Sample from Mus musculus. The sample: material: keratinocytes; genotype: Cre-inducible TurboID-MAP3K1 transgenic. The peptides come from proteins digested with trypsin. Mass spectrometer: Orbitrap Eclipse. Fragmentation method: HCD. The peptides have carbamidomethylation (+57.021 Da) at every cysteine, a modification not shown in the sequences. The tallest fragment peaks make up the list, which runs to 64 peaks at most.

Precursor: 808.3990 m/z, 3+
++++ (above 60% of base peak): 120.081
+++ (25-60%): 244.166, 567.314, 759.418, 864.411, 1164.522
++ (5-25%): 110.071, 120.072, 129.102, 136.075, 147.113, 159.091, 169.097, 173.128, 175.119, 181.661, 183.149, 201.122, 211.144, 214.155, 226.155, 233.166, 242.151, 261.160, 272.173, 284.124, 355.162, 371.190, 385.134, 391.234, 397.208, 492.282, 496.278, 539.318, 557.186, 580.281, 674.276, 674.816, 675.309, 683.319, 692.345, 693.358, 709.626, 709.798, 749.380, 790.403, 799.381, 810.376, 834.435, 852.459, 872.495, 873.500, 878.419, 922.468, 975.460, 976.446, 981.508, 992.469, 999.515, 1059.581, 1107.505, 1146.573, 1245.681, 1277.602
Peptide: APGELVPTSFFIGDQN(+0.98)GEATFPK (prob. 0.98)
Modified residues: deamidation on N16 | Formula: C111H163N25O36 | Theoretical neutral mass: 2422.1693 Da | Precursor error: +2.4 ppm | Explained intensity: 58% | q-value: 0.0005 | Protein: Centrosomal protein of 170 kDa protein B (Cep170b, Q80U49) | Position in protein: 778-800 | Taxon: Mus musculus | Precursor neutral mass: 2422.175 Da | Residues the ladder does not order: A1-P2, G3-E4, L5-V6, P7-F10, G17-A19
Annotated peaks: 120.081 immonium F, 129.102 y1-18, 147.113 y1, 169.097 b2, 226.155 y2-18, 233.166 internal FI-28, 244.166 y2, 261.160 internal FI, 284.124 internal PGE, 355.162 b4, 391.234 y3, 397.208 internal PGEL, 492.282 y4, 496.278 internal PGELV, 539.318 a6, 567.314 b6, 580.281 internal PTSFF, 693.358 internal PTSFFI, 749.380 y7, 834.435 b9-18, 864.411 y8, 981.508 b10-18, 992.469 y9, 999.515 b10, 1107.505 y10, 1146.573 b11, 1164.522 y11, 1277.602 y12